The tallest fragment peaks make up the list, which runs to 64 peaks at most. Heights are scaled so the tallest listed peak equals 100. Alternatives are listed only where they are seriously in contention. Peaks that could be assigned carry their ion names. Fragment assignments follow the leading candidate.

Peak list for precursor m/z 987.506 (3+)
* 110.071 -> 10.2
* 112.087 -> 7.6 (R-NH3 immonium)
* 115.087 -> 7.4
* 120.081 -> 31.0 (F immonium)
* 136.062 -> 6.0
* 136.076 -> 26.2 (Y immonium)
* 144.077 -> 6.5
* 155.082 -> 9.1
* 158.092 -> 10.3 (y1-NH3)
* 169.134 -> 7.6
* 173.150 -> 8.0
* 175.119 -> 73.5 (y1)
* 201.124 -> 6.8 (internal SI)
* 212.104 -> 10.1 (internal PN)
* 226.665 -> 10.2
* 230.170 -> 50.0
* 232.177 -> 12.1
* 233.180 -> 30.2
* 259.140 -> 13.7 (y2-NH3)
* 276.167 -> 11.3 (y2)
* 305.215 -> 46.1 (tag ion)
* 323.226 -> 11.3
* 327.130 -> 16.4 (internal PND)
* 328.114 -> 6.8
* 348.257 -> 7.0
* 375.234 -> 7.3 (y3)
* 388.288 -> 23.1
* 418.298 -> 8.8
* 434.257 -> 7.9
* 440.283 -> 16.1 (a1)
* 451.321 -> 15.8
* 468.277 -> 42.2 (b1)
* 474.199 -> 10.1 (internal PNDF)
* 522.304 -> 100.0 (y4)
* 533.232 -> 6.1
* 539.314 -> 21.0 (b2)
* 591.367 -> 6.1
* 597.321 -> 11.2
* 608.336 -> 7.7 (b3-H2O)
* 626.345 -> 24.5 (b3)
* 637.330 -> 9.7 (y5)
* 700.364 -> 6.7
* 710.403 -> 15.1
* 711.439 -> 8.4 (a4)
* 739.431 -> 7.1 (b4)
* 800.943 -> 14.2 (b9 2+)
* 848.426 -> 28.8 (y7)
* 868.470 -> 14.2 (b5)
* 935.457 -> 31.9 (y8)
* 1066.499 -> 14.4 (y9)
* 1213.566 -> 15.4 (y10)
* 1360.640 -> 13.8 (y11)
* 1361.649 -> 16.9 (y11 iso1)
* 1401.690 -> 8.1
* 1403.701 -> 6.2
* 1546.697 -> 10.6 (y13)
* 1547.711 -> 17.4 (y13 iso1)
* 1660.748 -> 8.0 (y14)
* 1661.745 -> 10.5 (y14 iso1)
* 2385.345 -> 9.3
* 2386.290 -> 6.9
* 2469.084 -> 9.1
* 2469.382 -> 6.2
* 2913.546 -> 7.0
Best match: [TMTpro]-YASIEK[TMTpro]NGEFFMSPNDFVTR, probability 99%
PTMs: a TMTpro tag on the N-terminus and a TMTpro tag on K6; Intensity explained: 68%; Backbone bonds with an ion: 17 of 19; Precursor neutral mass: 2959.496 Da; Stretches of unproven order: G8-E9, P14-N15

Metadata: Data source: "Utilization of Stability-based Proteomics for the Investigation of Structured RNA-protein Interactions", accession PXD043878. The sample comes from Homo sapiens. The sample: strain: LNCaP; material: nuclear lysate. Protease for the digest: trypsin. Instrument: Orbitrap Exploris 480 (fragmentation by HCD).